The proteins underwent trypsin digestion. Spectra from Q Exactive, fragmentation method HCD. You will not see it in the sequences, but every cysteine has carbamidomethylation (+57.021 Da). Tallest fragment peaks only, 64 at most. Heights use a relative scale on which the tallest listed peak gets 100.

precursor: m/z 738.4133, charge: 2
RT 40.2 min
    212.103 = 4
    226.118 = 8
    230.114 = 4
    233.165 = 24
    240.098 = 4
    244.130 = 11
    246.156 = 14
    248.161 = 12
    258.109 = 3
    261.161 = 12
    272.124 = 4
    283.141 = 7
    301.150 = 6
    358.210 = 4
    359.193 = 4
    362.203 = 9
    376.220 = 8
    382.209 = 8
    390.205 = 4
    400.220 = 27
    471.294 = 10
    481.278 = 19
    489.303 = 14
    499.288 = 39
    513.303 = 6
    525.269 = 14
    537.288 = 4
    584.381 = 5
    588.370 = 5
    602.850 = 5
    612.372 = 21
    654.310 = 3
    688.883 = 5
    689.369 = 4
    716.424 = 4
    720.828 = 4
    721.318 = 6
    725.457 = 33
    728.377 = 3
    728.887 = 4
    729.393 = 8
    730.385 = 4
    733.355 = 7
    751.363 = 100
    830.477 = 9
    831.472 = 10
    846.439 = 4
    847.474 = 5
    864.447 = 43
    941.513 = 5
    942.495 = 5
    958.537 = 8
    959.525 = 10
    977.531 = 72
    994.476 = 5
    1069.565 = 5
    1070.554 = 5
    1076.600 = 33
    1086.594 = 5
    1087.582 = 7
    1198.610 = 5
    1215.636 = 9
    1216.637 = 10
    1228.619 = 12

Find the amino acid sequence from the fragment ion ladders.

The 2+ precursor ion, m/z 738.4133, has neutral mass 1474.812 Da.

y-ion series, C-terminus onward, starting at 19.018 (water plus a proton):
y2 248.161: +229.143 = a gap that fits K + T (order open)
y? 362.203: +114.042 = possibly N, or G + G
y? 525.269: +163.066 = Y
y? 654.310: +129.041 = E
y? 751.363: +97.053 = P
y? 864.447: +113.084 = L/I
y? 977.531: +113.084 = L/I
y? 1076.600: +99.069 = V
Intact peptide (MH+) less the final y ion: 399.22 = a gap, not read here

The b ladder begins at 1.007 (a proton) and is read from the N-terminus:
b? 272.124: +271.117 = a gap that fits D + R (order open)
b? 400.220: +128.096 = K
b? 499.288: +99.068 = V
b? 612.372: +113.084 = L/I
b? 725.457: +113.085 = L/I

The steps fix [271.117]KVLLPEY[114.042][229.143], where a mass stands for residues that they leave open. Leu and Ile weigh the same, so both are written L.

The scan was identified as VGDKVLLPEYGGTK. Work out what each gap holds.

VGD accounts for the 271.117 gap (calc. 271.117).
GG accounts for the 114.042 gap (calc. 114.043).
TK accounts for the 229.143 gap (calc. 229.143).
The peptide's calculated mass is 1474.803 Da.

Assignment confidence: firm
Peak identities: a_3 = 244.130, y_2 = 248.161, b_3 = 272.124, int. GDK = 301.150, y_4 = 362.203, b_4-H2O = 382.209, b_4 = 400.220, a_5 = 471.294, b_5-H2O = 481.278, b_5 = 499.288, y_5 = 525.269, a_6 = 584.381, y_11 2+ = 602.850, b_6 = 612.372, y_6 = 654.310, b_7 = 725.457, y_7-H2O = 733.355, y_7 = 751.363, y_8-H2O = 846.439, y_8 = 864.447, y_9-H2O = 959.525, y_9 = 977.531, y_10 = 1076.600
Probably mixed in: FLEQQNQVLQTK/2 at m/z 738.40, with b_2 = 261.161, y_3 = 376.220, b_3 = 390.205, y_4 = 489.303, y_5 = 588.370, y_7 = 830.477, y_8 = 958.537, y_9 = 1086.594, y_10 = 1215.636